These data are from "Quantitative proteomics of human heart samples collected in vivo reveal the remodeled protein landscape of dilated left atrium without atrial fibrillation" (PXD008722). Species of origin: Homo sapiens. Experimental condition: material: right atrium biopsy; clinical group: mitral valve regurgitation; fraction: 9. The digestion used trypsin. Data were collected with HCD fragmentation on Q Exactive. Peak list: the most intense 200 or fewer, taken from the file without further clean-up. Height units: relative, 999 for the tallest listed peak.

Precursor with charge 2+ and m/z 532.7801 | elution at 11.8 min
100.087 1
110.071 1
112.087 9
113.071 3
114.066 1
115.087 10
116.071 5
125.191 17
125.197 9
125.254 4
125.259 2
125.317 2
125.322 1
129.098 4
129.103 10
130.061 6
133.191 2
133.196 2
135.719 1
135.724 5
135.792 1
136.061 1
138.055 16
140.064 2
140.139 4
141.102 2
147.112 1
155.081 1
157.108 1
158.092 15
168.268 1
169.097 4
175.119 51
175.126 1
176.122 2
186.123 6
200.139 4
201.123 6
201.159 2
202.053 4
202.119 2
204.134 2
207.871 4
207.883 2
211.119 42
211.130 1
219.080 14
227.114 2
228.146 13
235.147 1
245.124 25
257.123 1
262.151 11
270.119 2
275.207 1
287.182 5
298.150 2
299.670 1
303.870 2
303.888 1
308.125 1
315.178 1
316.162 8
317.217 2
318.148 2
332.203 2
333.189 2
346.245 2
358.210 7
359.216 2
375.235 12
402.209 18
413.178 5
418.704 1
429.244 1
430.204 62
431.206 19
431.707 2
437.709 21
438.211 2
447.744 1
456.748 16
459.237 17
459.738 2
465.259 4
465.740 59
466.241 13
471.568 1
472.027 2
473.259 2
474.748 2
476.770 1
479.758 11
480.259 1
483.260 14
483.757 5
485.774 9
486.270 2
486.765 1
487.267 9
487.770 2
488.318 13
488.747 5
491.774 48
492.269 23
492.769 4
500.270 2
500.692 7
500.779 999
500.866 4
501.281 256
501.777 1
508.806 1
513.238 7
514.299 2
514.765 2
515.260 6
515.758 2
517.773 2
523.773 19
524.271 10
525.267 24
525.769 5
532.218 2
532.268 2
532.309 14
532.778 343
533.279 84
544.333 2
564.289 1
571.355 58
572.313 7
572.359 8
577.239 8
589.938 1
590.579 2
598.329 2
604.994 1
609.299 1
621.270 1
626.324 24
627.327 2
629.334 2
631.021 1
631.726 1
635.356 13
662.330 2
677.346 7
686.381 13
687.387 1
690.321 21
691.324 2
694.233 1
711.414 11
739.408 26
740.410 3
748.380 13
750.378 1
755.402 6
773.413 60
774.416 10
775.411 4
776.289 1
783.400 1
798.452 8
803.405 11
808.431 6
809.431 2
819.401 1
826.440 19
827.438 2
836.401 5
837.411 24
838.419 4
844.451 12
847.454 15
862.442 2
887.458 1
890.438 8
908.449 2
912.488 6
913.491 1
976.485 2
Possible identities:
- ARSDM(+15.99)LLSR (99%)
Mods: oxidation on M5; Share of listed intensity explained: 78%; Bonds covered: 7 of 8; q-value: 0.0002; Protein: Protein NipSnap homolog 2 (NIPSNAP2, O75323); Location: 156-164; Precursor neutral mass: 1063.546 Da
Peak identities:
mz,ion
500.779,prec-CH4SO^2+
532.778,prec^2+
501.281,prec-CH4SO^2+ isotope
533.279,prec^2+ isotope
430.204,b4
773.413,y7-CH4SO
571.355,y5-CH4SO
175.119,y1
211.119,b2-NH3
739.408,b7-CH4SO
245.124,y2-NH3
626.324,b6-CH4SO
837.411,y7
690.321,b6
826.440,b8-CH4SO
523.773,prec-H2O^2+
431.206,b4 isotope
402.209,b7^2+
158.092,y1-NH3
228.146,b2
635.356,y5
686.381,y6-CH4SO
488.318,y4
375.235,y3
803.405,b7
262.151,y2
774.416,y7-CH4SO isotope
524.271,prec-H2O^2+ isotope
112.087,immonium R-NH3
572.359,y5-CH4SO isotope
890.438,b8
577.239,b5
513.238,b5-CH4SO
358.210,y3-NH3
287.182,a3
488.747,y8-NH3^2+
413.178,b4-NH3
775.411,a7
838.419,y7 isotope
740.410,b7-CH4SO isotope
976.485,y8-NH3
298.150,b3-NH3
627.327,b6-CH4SO isotope
862.442,a8
662.330,a6
827.438,b8-CH4SO isotope
359.216,y3-NH3 isotope
176.122,y1 isotope
691.324,b6 isotope
750.378,y6
157.108,y1-H2O
819.401,y7-H2O
687.387,y6-CH4SO isotope
315.178,b3